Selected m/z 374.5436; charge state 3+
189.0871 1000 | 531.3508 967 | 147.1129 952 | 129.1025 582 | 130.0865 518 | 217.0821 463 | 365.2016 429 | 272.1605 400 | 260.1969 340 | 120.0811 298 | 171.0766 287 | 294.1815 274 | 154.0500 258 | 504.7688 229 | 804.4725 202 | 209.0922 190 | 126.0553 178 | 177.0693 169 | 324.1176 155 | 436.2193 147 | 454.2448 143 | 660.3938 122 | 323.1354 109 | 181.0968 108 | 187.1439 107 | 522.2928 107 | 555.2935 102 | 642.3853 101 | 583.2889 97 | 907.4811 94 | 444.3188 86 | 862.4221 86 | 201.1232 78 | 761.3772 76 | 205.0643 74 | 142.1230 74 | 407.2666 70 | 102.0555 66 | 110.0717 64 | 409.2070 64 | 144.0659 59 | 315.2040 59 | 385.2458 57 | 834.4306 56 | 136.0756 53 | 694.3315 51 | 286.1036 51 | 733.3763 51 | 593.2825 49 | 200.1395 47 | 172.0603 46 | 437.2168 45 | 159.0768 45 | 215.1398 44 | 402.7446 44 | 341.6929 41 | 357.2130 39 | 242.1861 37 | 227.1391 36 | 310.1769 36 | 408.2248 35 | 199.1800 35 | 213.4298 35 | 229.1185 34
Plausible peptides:
- ITCGYRLPAK (confidence 0.99)
Formula: C50H84N14O13S
Explained intensity: 29%
Backbone bonds with an ion: 6 of 9
Protein's organism: Mus musculus
Stretches of unproven order: G4-R6, P8-A9
Interpreted peaks: y(1) 147.1129 | y(1)-H2O 129.1025 | y(1)-NH3 130.0865 | y(9)^2+ 504.7688 | y(7) 804.4725 | y(8)^2+ 454.2448 | a(2) 187.1439 | y(8) 907.4811 | y(2)-NH3 201.1232 | y(3) 315.2040 | immonium Y 136.0756 | b(6) 694.3315 | y(2)-H2O 200.1395 | b(2) 215.1398 | y(7)^2+ 402.7446

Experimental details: In terms of species, the sample is from Mus musculus. Sample conditions: strain: C57BL/10J; extract: SDS lysate, MED FASP LysC and trypsin digest. Proteins were digested with trypsin. Fragmentation: HCD; instrument: Q Exactive HF.